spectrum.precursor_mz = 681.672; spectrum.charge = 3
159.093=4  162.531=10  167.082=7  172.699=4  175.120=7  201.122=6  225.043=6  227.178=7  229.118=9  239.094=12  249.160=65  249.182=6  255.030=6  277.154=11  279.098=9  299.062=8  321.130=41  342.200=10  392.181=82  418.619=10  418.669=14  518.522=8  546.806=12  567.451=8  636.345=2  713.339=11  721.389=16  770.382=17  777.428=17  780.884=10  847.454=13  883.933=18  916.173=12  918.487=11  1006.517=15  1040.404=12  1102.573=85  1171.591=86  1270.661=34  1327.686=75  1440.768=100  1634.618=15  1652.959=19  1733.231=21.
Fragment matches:
847.454 → y7
918.487 → y8 +A
1102.573 → y10 +PS
713.339 → y13^2+ +GVS[Phospho]
883.933 → y16^2+ +DIL
277.154 → b2 +LY
392.181 → b3 +D
1171.591 → y11-H3PO4
1270.661 → y12-H3PO4
1327.686 → y13-H3PO4
1440.768 → y14-H3PO4
777.428 → y15-H3PO4^2+
249.160 → a2
201.122 → int(DI-CO)
229.118 → int(DI)
279.098 → int(YD)
342.200 → int(DIL)
Likeliest peptide: LYDILGVS[Phospho]PSASENELKK
Confidence: 85%
Competing matches: LYDLLGVS[Phospho]PSASENELKK 15%
PTMs: phosphorylation on S8 | Calculated mass: 2041.9973 Da | Share of listed intensity explained: 67% | Bond coverage: 6 of 17 | Measured neutral mass: 2041.994 Da | Residues the ladder does not order: L1-Y2, G6-S8, P9-S10, S12-K18

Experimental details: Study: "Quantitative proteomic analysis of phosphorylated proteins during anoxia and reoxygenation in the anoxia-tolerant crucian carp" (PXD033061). The sample material stems from Carassius carassius. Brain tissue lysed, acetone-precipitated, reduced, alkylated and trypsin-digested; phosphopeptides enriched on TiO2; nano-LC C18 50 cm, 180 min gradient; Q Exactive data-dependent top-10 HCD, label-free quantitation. The sample: material: brain; extract: phosphopeptides (TiO2 enrichment). Proteolytic enzyme: trypsin. The experiment used Q Exactive as its mass spectrometer.